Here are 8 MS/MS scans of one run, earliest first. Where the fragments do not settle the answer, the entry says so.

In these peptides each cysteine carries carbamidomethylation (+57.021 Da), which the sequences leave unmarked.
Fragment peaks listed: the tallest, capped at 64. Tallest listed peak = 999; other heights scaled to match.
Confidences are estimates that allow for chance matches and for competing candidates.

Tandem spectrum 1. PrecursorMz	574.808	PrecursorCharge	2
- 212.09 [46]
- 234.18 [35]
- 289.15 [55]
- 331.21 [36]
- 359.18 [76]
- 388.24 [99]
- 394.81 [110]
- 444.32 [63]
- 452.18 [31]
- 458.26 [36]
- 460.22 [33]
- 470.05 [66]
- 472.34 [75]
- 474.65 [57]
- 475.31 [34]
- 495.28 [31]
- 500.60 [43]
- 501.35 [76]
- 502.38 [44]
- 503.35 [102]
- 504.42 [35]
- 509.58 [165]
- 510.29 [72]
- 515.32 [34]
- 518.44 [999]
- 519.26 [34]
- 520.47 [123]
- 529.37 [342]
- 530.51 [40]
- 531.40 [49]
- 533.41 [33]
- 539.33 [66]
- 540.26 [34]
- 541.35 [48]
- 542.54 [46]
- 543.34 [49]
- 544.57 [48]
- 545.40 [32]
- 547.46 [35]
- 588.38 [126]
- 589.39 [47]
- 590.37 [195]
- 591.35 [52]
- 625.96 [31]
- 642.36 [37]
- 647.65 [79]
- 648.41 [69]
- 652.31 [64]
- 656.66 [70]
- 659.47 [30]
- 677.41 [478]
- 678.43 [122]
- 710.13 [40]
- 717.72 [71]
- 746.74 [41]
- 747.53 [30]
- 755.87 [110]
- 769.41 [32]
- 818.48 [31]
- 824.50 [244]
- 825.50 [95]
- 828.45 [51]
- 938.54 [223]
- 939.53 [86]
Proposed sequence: LPNFSSSQIR (confidence 95%)
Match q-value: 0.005
Organism: Mesomycoplasma hyopneumoniae
Fragment ions:
- 212.09 [46] <none>
- 234.18 [35] <none>
- 289.15 [55] <none>
- 331.21 [36] <none>
- 359.18 [76] <none>
- 388.24 [99] <none>
- 394.81 [110] <none>
- 444.32 [63] <a4>
- 452.18 [31] <none>
- 458.26 [36] <none>
- 460.22 [33] <none>
- 470.05 [66] <none>
- 472.34 [75] <b4>
- 474.65 [57] <none>
- 475.31 [34] <none>
- 495.28 [31] <none>
- 500.60 [43] <none>
- 501.35 [76] <none>
- 502.38 [44] <none>
- 503.35 [102] <y4>
- 504.42 [35] <y4 isotope>
- 509.58 [165] <none>
- 510.29 [72] <none>
- 515.32 [34] <none>
- 518.44 [999] <y9++>
- 519.26 [34] <none>
- 520.47 [123] <none>
- 529.37 [342] <none>
- 530.51 [40] <none>
- 531.40 [49] <none>
- 533.41 [33] <none>
- 539.33 [66] <none>
- 540.26 [34] <none>
- 541.35 [48] <b5-H2O>
- 542.54 [46] <none>
- 543.34 [49] <none>
- 544.57 [48] <none>
- 545.40 [32] <none>
- 547.46 [35] <none>
- 588.38 [126] <none>
- 589.39 [47] <none>
- 590.37 [195] <y5>
- 591.35 [52] <y5 isotope>
- 625.96 [31] <none>
- 642.36 [37] <none>
- 647.65 [79] <none>
- 648.41 [69] <none>
- 652.31 [64] <none>
- 656.66 [70] <none>
- 659.47 [30] <y6-H2O>
- 677.41 [478] <y6>
- 678.43 [122] <y6 isotope>
- 710.13 [40] <none>
- 717.72 [71] <none>
- 746.74 [41] <none>
- 747.53 [30] <none>
- 755.87 [110] <none>
- 769.41 [32] <none>
- 818.48 [31] <none>
- 824.50 [244] <y7>
- 825.50 [95] <y7 isotope>
- 828.45 [51] <none>
- 938.54 [223] <y8>
- 939.53 [86] <y8 isotope>

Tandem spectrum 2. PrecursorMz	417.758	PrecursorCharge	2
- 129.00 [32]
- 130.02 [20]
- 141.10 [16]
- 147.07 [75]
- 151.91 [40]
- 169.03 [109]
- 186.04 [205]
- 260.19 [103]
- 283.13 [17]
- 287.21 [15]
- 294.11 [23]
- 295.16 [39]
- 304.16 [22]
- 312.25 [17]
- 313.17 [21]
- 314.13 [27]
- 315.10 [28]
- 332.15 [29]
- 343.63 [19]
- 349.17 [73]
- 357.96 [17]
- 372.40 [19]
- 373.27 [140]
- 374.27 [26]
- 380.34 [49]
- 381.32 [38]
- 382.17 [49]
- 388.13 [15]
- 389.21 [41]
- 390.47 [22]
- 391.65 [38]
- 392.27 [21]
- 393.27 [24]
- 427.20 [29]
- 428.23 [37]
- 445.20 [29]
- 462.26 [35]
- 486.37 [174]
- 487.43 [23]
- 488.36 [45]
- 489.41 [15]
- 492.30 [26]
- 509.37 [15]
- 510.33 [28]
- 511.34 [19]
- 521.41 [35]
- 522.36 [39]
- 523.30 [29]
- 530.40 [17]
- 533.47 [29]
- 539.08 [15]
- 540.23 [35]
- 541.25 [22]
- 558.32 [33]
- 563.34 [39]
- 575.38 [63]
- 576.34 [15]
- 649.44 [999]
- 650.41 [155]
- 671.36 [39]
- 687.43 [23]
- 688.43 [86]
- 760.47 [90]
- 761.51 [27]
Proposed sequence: GQYLILK (confidence 95%)
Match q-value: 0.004
Organism: Mesomycoplasma hyopneumoniae
Fragment ions:
- 129.00 [32] <none>
- 130.02 [20] <none>
- 141.10 [16] <none>
- 147.07 [75] <y1>
- 151.91 [40] <none>
- 169.03 [109] <b2-NH3>
- 186.04 [205] <b2>
- 260.19 [103] <y2>
- 283.13 [17] <none>
- 287.21 [15] <none>
- 294.11 [23] <none>
- 295.16 [39] <none>
- 304.16 [22] <none>
- 312.25 [17] <none>
- 313.17 [21] <none>
- 314.13 [27] <none>
- 315.10 [28] <none>
- 332.15 [29] <b3-NH3>
- 343.63 [19] <none>
- 349.17 [73] <b3>
- 357.96 [17] <none>
- 372.40 [19] <none>
- 373.27 [140] <y3>
- 374.27 [26] <y3 isotope>
- 380.34 [49] <none>
- 381.32 [38] <none>
- 382.17 [49] <none>
- 388.13 [15] <none>
- 389.21 [41] <none>
- 390.47 [22] <none>
- 391.65 [38] <none>
- 392.27 [21] <none>
- 393.27 [24] <none>
- 427.20 [29] <none>
- 428.23 [37] <none>
- 445.20 [29] <b4-NH3>
- 462.26 [35] <b4>
- 486.37 [174] <y4>
- 487.43 [23] <y4 isotope>
- 488.36 [45] <none>
- 489.41 [15] <none>
- 492.30 [26] <none>
- 509.37 [15] <none>
- 510.33 [28] <none>
- 511.34 [19] <none>
- 521.41 [35] <none>
- 522.36 [39] <none>
- 523.30 [29] <none>
- 530.40 [17] <none>
- 533.47 [29] <none>
- 539.08 [15] <none>
- 540.23 [35] <none>
- 541.25 [22] <none>
- 558.32 [33] <b5-NH3>
- 563.34 [39] <none>
- 575.38 [63] <b5>
- 576.34 [15] <b5 isotope>
- 649.44 [999] <y5>
- 650.41 [155] <y5 isotope>
- 671.36 [39] <b6-NH3>
- 687.43 [23] <none>
- 688.43 [86] <b6>
- 760.47 [90] <y6-NH3>
- 761.51 [27] <y6-NH3 isotope>

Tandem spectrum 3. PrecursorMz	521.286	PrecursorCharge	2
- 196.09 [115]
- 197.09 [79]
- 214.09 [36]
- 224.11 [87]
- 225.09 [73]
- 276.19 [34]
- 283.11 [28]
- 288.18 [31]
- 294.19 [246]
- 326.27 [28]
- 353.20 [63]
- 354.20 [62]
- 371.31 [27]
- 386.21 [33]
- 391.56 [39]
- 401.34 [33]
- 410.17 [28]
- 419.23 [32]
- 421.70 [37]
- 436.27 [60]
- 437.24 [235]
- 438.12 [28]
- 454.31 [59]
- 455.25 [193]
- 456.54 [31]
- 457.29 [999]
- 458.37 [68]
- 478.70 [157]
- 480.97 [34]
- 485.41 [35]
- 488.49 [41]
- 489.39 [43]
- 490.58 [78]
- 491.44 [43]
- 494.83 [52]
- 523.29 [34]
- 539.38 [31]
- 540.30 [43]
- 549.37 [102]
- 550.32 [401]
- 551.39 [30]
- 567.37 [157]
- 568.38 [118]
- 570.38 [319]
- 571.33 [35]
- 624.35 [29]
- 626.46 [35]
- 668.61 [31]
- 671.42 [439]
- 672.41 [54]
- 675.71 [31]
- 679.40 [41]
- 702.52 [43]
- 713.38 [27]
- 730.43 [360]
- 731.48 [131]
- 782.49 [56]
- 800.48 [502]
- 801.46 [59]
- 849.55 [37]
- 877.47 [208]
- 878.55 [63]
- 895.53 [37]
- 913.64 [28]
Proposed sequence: QLETIYFK (confidence 99%)
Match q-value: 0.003
Organism: Mesomycoplasma hyopneumoniae
Fragment ions:
- 196.09 [115] <none>
- 197.09 [79] <none>
- 214.09 [36] <none>
- 224.11 [87] <b2-H2O>
- 225.09 [73] <none>
- 276.19 [34] <y2-H2O>
- 283.11 [28] <none>
- 288.18 [31] <none>
- 294.19 [246] <y2>
- 326.27 [28] <none>
- 353.20 [63] <b3-H2O>
- 354.20 [62] <none>
- 371.31 [27] <b3>
- 386.21 [33] <none>
- 391.56 [39] <none>
- 401.34 [33] <none>
- 410.17 [28] <none>
- 419.23 [32] <none>
- 421.70 [37] <none>
- 436.27 [60] <none>
- 437.24 [235] <none>
- 438.12 [28] <none>
- 454.31 [59] <b4-H2O>
- 455.25 [193] <b4-NH3>
- 456.54 [31] <none>
- 457.29 [999] <y3>
- 458.37 [68] <y3 isotope>
- 478.70 [157] <none>
- 480.97 [34] <none>
- 485.41 [35] <none>
- 488.49 [41] <none>
- 489.39 [43] <none>
- 490.58 [78] <none>
- 491.44 [43] <none>
- 494.83 [52] <none>
- 523.29 [34] <none>
- 539.38 [31] <none>
- 540.30 [43] <none>
- 549.37 [102] <none>
- 550.32 [401] <none>
- 551.39 [30] <none>
- 567.37 [157] <b5-H2O>
- 568.38 [118] <none>
- 570.38 [319] <y4>
- 571.33 [35] <y4 isotope>
- 624.35 [29] <none>
- 626.46 [35] <none>
- 668.61 [31] <none>
- 671.42 [439] <y5>
- 672.41 [54] <y5 isotope>
- 675.71 [31] <none>
- 679.40 [41] <none>
- 702.52 [43] <none>
- 713.38 [27] <none>
- 730.43 [360] <b6-H2O>
- 731.48 [131] <b6-H2O isotope>
- 782.49 [56] <y6-H2O>
- 800.48 [502] <y6>
- 801.46 [59] <y6 isotope>
- 849.55 [37] <none>
- 877.47 [208] <b7-H2O>
- 878.55 [63] <none>
- 895.53 [37] <none>
- 913.64 [28] <y7>

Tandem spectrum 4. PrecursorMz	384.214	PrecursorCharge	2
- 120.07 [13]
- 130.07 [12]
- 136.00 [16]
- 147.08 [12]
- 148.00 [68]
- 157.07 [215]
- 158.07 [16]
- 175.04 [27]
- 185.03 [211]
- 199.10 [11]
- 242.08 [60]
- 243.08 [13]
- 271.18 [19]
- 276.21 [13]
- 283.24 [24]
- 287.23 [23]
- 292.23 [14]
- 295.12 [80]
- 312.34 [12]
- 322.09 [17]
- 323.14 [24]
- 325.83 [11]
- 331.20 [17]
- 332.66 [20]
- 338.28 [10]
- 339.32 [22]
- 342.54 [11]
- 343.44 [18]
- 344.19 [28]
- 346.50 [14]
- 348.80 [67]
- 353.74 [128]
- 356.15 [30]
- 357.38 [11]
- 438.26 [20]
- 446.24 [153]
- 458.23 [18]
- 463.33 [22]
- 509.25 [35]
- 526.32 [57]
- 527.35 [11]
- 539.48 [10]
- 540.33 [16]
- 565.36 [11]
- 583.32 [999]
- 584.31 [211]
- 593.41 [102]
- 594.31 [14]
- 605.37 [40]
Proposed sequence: ALGFGFR (confidence 85%); other (confidence 15%)
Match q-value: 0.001
Fragment ions:
- 120.07 [13] <none>
- 130.07 [12] <none>
- 136.00 [16] <none>
- 147.08 [12] <none>
- 148.00 [68] <none>
- 157.07 [215] <a2 or y1-H2O>
- 158.07 [16] <none>
- 175.04 [27] <y1>
- 185.03 [211] <b2>
- 199.10 [11] <none>
- 242.08 [60] <b3>
- 243.08 [13] <none>
- 271.18 [19] <none>
- 276.21 [13] <none>
- 283.24 [24] <none>
- 287.23 [23] <none>
- 292.23 [14] <none>
- 295.12 [80] <none>
- 312.34 [12] <none>
- 322.09 [17] <none>
- 323.14 [24] <none>
- 325.83 [11] <none>
- 331.20 [17] <none>
- 332.66 [20] <none>
- 338.28 [10] <none>
- 339.32 [22] <none>
- 342.54 [11] <none>
- 343.44 [18] <none>
- 344.19 [28] <none>
- 346.50 [14] <none>
- 348.80 [67] <y6++>
- 353.74 [128] <none>
- 356.15 [30] <none>
- 357.38 [11] <none>
- 438.26 [20] <none>
- 446.24 [153] <b5>
- 458.23 [18] <none>
- 463.33 [22] <none>
- 509.25 [35] <y4-NH3>
- 526.32 [57] <y4>
- 527.35 [11] <y4 isotope>
- 539.48 [10] <none>
- 540.33 [16] <none>
- 565.36 [11] <none>
- 583.32 [999] <y5>
- 584.31 [211] <y5 isotope>
- 593.41 [102] <b6>
- 594.31 [14] <b6 isotope>
- 605.37 [40] <none>

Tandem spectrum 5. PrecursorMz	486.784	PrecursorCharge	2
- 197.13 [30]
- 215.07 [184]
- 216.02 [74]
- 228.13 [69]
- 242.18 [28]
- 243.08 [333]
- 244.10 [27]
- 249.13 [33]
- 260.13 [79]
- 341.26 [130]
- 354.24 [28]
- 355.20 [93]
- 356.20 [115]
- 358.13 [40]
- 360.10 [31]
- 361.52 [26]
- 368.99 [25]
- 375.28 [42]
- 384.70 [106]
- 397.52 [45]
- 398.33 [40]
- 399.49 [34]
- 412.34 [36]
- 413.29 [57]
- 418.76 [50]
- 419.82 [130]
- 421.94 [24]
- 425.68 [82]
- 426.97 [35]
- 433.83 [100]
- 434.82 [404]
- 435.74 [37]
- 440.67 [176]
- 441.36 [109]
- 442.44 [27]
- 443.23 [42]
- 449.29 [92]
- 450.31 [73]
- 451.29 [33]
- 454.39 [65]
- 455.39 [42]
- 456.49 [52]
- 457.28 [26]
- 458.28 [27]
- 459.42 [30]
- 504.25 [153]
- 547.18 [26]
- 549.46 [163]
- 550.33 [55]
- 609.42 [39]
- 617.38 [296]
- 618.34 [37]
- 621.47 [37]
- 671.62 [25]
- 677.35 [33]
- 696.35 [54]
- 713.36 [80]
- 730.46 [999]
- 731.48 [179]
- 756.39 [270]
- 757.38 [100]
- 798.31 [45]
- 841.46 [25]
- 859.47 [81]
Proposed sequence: LELIEDLK (confidence 98%)
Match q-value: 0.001
Organism: Mesomycoplasma hyopneumoniae
Fragment ions:
- 197.13 [30] <none>
- 215.07 [184] <a2>
- 216.02 [74] <none>
- 228.13 [69] <none>
- 242.18 [28] <y2-H2O>
- 243.08 [333] <b2>
- 244.10 [27] <none>
- 249.13 [33] <none>
- 260.13 [79] <y2>
- 341.26 [130] <none>
- 354.24 [28] <none>
- 355.20 [93] <none>
- 356.20 [115] <b3>
- 358.13 [40] <none>
- 360.10 [31] <none>
- 361.52 [26] <none>
- 368.99 [25] <none>
- 375.28 [42] <y3>
- 384.70 [106] <none>
- 397.52 [45] <none>
- 398.33 [40] <none>
- 399.49 [34] <none>
- 412.34 [36] <none>
- 413.29 [57] <none>
- 418.76 [50] <none>
- 419.82 [130] <none>
- 421.94 [24] <none>
- 425.68 [82] <none>
- 426.97 [35] <none>
- 433.83 [100] <none>
- 434.82 [404] <none>
- 435.74 [37] <none>
- 440.67 [176] <none>
- 441.36 [109] <none>
- 442.44 [27] <none>
- 443.23 [42] <none>
- 449.29 [92] <none>
- 450.31 [73] <none>
- 451.29 [33] <none>
- 454.39 [65] <none>
- 455.39 [42] <none>
- 456.49 [52] <none>
- 457.28 [26] <none>
- 458.28 [27] <none>
- 459.42 [30] <none>
- 504.25 [153] <y4>
- 547.18 [26] <none>
- 549.46 [163] <none>
- 550.33 [55] <none>
- 609.42 [39] <none>
- 617.38 [296] <y5>
- 618.34 [37] <y5 isotope>
- 621.47 [37] <none>
- 671.62 [25] <none>
- 677.35 [33] <none>
- 696.35 [54] <none>
- 713.36 [80] <none>
- 730.46 [999] <y6>
- 731.48 [179] <y6 isotope>
- 756.39 [270] <none>
- 757.38 [100] <none>
- 798.31 [45] <none>
- 841.46 [25] <y7-H2O>
- 859.47 [81] <y7>

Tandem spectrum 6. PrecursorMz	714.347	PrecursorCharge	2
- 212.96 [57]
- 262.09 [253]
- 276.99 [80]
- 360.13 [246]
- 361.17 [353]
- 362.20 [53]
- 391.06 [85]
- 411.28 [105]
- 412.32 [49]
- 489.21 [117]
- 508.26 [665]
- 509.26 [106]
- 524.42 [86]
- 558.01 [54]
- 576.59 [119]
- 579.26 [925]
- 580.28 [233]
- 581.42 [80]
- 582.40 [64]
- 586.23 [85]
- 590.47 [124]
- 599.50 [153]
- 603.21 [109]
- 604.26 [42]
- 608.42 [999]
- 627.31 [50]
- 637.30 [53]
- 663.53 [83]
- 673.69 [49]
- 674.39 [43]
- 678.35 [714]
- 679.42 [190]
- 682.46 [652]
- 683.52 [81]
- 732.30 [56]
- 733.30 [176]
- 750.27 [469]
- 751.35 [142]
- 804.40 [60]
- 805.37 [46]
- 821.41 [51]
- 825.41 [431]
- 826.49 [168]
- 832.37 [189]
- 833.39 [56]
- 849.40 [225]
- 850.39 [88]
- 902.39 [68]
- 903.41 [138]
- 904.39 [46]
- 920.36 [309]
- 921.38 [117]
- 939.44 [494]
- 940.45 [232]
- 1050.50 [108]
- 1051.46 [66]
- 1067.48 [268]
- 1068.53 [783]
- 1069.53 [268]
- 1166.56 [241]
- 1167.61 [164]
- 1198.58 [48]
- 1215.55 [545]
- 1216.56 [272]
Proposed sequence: unidentified

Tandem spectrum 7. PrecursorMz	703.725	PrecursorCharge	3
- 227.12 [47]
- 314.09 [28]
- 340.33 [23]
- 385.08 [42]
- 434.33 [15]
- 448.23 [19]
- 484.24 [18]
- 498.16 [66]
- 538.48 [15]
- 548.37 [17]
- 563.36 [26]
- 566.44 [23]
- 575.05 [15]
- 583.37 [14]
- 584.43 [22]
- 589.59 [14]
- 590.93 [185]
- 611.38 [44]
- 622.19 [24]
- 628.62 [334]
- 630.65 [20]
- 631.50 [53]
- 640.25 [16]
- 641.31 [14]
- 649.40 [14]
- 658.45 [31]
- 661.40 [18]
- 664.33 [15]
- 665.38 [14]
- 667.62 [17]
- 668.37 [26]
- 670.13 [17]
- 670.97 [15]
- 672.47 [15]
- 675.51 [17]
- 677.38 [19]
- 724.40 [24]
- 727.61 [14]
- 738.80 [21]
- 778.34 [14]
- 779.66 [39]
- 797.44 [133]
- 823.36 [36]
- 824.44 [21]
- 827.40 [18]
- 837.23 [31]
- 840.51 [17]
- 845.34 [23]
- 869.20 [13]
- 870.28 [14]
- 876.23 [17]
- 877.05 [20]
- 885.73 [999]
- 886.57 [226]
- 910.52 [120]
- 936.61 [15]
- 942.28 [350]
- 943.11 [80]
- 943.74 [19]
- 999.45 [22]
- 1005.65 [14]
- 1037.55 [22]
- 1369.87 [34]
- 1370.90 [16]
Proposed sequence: not identified

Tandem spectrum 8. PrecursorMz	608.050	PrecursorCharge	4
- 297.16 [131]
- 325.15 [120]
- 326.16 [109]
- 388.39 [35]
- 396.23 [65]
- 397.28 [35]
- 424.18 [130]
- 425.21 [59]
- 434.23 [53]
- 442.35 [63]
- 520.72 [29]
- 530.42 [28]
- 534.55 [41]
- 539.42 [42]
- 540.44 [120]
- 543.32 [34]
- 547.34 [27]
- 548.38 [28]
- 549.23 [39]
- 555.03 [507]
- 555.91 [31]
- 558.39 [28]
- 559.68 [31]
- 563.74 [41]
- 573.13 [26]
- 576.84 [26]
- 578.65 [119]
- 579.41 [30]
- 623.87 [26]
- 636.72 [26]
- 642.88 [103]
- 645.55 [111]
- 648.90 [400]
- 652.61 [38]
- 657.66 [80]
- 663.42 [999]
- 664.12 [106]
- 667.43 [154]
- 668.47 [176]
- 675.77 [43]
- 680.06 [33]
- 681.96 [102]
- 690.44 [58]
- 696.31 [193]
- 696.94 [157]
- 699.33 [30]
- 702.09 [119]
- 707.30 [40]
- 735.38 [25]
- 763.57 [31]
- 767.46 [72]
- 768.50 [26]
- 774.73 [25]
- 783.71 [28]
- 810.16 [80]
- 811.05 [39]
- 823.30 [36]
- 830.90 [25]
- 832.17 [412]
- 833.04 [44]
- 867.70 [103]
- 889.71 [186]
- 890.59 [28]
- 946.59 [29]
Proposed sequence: no confident match

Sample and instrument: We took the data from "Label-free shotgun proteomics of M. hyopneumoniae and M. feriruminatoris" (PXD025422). Organisms in this study: Mesomycoplasma hyopneumoniae 232 and Mycoplasma feriruminatoris. Washed cell pellets lysed in urea or SDS (FASP) buffer, reduced, alkylated, digested with Lys-C then trypsin, C18 desalted; nanoLC C18 120 min gradient on LTQ-Orbitrap Velos Pro, positive DDA top-20 CID. The sample: strain: 232; material: cells; medium: Hayflick medium without glucose with 0.5% sodium pyruvate; time: 48 h growth. Peptides were generated by digestion with trypsin. Spectra were recorded on LTQ Orbitrap Velos using CID fragmentation. Fragment m/z values are accurate only to about 0.5.